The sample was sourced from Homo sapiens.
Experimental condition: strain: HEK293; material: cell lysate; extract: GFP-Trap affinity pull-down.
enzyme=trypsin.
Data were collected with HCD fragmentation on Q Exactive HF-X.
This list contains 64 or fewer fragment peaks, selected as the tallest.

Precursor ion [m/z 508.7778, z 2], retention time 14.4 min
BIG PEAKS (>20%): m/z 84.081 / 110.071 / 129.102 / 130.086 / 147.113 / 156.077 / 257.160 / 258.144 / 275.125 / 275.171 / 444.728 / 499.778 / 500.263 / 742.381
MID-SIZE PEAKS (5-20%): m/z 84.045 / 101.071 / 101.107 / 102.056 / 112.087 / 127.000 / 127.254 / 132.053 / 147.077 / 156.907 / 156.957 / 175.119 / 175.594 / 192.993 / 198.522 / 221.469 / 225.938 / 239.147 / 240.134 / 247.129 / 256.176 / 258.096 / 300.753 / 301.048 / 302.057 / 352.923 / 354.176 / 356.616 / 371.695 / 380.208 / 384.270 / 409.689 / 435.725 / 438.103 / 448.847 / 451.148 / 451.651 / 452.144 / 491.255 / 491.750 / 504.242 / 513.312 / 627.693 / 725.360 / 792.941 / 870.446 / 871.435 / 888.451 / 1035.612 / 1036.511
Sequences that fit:
#1 RVKENDQK [probable]
PTMs: none
Elemental formula: C41H73N15O15
Theoretical neutral mass: 1015.5411 Da
Precursor error: -0.0 ppm
Explained intensity: 59%
Backbone bonds with an ion: 5 of 7
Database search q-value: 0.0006
Organism: Homo sapiens
Order not fixed by the main ion series: R1-V2, N5-D6
Annotation:
y1: 147.113
y2: 275.171
y4: 504.242
b2: 256.176
b3: 384.270
b4: 513.312
b4²⁺: 257.160
b6: 742.381
b6²⁺: 371.695
b7: 870.446
b7²⁺: 435.725
y1-H2O: 129.102
y1-NH3: 130.086
y2-NH3: 258.144
b2-NH3: 239.147
b6-NH3: 725.360
precursor-NH3²⁺: 500.263
imm(E-H2O): 84.045
imm(K-NH3): 84.081
imm(Q): 101.071
imm(K): 101.107
imm(E): 102.056
imm(R-NH3): 112.087